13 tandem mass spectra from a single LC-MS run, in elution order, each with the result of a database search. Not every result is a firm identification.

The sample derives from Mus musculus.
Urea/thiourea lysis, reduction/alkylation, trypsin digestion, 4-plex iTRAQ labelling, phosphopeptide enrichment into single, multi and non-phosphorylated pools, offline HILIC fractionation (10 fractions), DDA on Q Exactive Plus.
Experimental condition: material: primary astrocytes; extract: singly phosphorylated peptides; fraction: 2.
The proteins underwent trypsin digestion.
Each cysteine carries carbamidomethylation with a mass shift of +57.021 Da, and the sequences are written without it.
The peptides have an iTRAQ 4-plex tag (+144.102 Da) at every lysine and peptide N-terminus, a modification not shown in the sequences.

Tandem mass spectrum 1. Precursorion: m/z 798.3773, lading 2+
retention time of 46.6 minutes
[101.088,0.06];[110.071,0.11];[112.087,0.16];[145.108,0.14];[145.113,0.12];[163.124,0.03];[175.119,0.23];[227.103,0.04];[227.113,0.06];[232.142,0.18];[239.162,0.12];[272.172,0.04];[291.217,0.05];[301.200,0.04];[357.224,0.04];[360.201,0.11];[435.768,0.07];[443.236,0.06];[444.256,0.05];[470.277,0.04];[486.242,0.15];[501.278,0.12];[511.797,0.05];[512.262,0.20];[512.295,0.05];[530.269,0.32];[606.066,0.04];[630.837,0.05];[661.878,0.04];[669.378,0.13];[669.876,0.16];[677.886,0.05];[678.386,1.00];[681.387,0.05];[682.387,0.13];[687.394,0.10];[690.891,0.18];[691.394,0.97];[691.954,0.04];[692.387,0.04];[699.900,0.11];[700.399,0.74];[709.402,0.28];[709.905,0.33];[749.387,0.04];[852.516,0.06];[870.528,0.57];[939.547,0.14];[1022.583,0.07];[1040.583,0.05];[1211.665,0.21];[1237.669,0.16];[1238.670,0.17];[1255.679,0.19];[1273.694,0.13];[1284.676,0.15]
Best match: no peptide assigned
Observed mass: 1594.740 Da

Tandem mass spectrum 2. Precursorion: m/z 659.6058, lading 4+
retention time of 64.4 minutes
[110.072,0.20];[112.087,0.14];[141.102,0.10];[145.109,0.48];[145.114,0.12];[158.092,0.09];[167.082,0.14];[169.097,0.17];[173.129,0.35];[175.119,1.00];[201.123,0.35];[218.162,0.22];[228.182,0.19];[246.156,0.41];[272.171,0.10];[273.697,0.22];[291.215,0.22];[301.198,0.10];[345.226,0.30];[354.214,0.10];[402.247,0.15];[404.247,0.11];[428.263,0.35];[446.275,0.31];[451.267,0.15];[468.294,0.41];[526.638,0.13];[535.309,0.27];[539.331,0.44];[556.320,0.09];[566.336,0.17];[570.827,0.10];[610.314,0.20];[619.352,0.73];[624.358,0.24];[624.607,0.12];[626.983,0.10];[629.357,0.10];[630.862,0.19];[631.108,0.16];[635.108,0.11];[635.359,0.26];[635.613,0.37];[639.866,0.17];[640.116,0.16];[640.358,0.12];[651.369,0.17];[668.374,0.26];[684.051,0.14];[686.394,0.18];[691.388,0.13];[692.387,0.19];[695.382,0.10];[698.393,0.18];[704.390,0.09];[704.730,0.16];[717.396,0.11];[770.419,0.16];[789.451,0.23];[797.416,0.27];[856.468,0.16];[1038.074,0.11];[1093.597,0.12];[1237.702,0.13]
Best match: unidentified
Observed mass: 2634.394 Da

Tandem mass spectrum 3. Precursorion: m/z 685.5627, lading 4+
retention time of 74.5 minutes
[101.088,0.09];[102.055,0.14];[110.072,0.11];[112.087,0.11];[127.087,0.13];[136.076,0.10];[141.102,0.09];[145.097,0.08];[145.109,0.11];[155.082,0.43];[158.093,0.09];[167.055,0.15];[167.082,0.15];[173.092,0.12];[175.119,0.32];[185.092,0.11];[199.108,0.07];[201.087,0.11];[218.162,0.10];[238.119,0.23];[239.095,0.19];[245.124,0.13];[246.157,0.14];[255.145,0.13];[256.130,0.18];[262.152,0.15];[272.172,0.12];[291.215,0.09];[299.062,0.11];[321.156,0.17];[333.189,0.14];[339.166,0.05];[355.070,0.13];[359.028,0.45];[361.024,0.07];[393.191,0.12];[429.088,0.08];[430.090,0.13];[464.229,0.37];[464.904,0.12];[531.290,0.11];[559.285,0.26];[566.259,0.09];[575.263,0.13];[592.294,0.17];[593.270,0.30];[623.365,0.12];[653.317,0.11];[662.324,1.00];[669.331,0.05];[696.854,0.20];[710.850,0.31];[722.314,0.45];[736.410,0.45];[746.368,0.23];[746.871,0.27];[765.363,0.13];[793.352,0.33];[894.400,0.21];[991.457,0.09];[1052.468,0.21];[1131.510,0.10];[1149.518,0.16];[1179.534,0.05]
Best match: unknown
Observed mass: 2738.222 Da

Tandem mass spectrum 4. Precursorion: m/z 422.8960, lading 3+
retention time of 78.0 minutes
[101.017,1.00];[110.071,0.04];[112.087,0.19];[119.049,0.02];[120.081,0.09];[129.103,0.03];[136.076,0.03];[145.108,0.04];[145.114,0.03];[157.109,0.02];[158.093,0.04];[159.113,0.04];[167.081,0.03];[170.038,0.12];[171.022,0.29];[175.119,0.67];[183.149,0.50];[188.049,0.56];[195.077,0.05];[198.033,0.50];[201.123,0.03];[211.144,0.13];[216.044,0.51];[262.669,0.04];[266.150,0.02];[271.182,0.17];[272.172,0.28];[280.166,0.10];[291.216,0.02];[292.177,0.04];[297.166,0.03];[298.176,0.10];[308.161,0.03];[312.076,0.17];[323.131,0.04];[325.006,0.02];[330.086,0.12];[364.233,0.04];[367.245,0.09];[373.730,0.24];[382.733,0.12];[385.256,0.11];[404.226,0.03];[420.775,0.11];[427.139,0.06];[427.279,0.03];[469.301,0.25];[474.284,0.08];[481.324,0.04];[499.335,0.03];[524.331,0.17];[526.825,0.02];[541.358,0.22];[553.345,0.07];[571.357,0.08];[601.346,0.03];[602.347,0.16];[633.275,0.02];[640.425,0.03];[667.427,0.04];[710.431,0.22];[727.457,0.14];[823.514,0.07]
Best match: unidentified
Observed mass: 1265.666 Da

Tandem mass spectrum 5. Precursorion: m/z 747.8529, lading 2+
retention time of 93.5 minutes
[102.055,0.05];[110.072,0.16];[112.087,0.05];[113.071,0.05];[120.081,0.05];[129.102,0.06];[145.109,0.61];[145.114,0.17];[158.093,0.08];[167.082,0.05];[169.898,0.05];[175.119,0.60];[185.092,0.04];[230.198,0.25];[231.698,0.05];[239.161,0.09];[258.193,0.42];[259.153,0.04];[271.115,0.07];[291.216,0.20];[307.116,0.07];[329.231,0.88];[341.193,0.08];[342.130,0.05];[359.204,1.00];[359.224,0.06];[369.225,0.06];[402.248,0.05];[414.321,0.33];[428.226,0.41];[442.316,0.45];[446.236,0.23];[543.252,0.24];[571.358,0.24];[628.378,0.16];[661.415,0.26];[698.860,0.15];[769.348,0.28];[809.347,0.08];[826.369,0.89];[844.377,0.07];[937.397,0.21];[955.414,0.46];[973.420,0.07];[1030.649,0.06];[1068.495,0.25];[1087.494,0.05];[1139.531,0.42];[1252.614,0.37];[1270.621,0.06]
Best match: none found
Observed mass: 1493.691 Da

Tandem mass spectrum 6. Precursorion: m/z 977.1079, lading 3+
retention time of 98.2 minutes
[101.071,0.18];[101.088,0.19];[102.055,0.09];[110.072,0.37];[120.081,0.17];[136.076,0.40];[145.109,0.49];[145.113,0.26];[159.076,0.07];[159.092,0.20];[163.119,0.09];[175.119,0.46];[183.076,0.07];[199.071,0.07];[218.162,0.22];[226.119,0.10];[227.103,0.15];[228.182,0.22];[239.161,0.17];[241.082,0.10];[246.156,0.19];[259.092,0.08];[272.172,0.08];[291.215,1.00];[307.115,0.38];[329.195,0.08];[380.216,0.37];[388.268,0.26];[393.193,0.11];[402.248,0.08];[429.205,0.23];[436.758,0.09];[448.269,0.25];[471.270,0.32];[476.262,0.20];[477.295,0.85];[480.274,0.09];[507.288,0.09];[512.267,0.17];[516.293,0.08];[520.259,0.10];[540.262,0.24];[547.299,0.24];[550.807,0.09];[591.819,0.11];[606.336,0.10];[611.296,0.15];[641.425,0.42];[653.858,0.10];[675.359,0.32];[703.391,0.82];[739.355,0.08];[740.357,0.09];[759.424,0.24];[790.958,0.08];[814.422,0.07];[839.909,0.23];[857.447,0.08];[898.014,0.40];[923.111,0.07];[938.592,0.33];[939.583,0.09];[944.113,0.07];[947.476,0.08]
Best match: none found
Observed mass: 2928.302 Da

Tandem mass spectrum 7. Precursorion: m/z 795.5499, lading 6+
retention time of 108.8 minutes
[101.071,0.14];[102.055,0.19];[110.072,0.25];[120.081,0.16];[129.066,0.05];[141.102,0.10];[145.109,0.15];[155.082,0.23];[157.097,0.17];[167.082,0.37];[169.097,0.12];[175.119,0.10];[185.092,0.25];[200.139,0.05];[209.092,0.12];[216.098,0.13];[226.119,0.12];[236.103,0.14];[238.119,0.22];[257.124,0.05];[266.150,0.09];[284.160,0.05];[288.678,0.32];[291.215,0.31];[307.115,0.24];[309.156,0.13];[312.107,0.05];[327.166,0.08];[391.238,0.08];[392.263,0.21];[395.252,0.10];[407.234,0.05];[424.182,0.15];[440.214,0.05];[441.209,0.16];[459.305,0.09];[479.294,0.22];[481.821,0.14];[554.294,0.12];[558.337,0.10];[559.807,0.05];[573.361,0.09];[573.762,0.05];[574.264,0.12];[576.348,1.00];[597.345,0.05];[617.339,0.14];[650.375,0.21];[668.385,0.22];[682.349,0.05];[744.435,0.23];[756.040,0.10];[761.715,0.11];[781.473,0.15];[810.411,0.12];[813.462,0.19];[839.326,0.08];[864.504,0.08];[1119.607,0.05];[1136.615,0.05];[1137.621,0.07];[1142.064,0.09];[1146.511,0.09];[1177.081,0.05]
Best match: unassigned
Observed mass: 4767.256 Da

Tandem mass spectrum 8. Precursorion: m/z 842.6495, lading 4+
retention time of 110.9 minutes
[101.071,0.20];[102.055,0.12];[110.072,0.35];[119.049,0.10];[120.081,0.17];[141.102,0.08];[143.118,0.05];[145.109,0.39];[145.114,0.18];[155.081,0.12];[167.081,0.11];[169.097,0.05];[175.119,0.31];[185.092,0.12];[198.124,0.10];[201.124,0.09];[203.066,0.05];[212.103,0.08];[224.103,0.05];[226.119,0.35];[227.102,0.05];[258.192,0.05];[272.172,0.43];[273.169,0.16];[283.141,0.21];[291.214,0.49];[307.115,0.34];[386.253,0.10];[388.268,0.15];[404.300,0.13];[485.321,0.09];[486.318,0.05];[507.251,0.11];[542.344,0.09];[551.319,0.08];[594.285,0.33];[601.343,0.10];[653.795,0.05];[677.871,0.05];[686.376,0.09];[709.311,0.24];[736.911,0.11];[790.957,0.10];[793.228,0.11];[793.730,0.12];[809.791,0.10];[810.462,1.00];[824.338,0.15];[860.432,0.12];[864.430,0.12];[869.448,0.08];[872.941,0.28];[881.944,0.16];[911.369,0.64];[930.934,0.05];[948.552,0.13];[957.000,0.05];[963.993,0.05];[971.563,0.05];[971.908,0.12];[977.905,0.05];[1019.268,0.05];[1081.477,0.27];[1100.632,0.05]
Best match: no confident match
Observed mass: 3366.569 Da

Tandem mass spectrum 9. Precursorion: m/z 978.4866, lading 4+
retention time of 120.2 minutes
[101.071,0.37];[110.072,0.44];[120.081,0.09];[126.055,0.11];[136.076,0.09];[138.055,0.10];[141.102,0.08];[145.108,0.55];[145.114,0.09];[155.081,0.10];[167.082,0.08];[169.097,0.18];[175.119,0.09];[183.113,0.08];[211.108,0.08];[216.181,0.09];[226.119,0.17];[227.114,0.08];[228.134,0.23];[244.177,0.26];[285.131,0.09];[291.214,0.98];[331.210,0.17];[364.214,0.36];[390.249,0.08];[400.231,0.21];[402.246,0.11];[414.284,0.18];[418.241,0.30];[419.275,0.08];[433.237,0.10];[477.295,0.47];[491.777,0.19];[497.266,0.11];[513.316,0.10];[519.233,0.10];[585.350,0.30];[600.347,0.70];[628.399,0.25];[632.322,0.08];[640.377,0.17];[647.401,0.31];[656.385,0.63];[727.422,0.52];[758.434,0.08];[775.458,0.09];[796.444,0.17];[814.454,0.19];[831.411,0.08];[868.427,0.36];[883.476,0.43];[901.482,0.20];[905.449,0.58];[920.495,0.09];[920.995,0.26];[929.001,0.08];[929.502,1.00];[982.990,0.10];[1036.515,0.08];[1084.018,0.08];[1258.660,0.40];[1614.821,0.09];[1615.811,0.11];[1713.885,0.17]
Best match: none found
Observed mass: 3909.917 Da

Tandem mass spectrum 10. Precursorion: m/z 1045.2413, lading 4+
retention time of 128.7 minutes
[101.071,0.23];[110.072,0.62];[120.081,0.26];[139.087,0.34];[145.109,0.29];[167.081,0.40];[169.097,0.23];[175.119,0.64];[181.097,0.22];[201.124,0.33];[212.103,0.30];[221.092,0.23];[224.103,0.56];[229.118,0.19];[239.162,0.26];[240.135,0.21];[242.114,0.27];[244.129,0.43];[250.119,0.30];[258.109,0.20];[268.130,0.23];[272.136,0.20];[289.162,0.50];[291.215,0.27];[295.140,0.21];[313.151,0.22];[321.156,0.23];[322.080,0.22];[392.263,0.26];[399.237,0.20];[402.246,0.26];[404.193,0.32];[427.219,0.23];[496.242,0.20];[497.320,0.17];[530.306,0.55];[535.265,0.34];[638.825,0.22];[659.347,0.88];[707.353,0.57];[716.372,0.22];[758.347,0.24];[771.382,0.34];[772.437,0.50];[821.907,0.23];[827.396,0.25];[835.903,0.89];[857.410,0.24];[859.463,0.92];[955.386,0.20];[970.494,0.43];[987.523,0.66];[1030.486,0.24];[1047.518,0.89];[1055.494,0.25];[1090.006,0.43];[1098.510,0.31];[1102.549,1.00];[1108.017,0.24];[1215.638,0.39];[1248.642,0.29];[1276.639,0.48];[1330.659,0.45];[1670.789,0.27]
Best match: unknown
Observed mass: 4176.936 Da

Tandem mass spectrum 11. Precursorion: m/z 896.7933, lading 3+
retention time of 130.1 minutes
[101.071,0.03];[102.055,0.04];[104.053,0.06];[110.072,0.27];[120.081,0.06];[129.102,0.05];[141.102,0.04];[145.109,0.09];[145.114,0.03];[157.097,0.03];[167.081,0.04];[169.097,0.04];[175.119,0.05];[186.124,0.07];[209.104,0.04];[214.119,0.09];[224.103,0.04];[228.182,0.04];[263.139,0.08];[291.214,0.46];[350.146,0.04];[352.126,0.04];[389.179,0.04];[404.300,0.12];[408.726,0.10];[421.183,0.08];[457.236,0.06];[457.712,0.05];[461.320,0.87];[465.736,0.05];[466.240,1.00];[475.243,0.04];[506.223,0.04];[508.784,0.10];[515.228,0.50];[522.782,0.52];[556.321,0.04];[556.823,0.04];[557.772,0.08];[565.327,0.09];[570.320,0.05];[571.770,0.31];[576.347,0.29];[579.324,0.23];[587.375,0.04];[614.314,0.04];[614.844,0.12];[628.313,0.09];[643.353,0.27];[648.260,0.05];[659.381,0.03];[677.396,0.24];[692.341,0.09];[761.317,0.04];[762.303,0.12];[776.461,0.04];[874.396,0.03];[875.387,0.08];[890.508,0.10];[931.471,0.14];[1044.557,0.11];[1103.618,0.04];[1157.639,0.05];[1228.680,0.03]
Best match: unassigned
Observed mass: 2687.358 Da

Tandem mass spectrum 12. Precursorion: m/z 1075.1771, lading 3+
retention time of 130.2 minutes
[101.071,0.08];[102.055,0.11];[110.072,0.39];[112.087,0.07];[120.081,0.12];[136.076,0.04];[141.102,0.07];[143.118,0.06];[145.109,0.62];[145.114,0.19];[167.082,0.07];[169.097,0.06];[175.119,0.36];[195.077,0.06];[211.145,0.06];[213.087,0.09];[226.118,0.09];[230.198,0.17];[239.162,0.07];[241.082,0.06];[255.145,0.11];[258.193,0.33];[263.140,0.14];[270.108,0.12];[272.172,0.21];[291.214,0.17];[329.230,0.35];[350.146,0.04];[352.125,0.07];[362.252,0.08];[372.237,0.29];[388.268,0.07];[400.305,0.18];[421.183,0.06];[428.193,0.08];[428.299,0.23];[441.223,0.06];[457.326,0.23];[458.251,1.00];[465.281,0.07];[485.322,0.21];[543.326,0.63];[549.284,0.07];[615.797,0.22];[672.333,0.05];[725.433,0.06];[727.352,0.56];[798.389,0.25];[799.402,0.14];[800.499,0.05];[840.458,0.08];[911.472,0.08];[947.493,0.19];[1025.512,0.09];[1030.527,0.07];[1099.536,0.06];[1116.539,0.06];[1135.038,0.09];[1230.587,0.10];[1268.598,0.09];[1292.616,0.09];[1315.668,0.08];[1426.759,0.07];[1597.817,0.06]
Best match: no confident match
Observed mass: 3222.509 Da

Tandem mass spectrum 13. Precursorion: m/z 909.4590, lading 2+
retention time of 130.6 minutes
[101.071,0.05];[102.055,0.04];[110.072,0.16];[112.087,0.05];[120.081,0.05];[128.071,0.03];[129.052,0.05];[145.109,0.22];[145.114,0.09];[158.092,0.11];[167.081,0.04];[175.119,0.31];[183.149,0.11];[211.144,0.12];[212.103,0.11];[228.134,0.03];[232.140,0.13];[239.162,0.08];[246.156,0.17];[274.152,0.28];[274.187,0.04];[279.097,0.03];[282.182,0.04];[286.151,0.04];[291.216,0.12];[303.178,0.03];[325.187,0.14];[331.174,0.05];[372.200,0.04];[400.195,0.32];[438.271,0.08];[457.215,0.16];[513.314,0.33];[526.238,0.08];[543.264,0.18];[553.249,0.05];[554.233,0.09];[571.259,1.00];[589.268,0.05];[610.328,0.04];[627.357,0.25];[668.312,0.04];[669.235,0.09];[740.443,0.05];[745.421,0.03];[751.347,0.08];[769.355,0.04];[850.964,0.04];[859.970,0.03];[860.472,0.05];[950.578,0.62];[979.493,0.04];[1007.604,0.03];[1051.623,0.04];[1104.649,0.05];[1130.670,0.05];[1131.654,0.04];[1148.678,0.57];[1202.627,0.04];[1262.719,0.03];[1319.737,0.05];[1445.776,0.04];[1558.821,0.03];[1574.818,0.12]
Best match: no reliable match
Observed mass: 1816.903 Da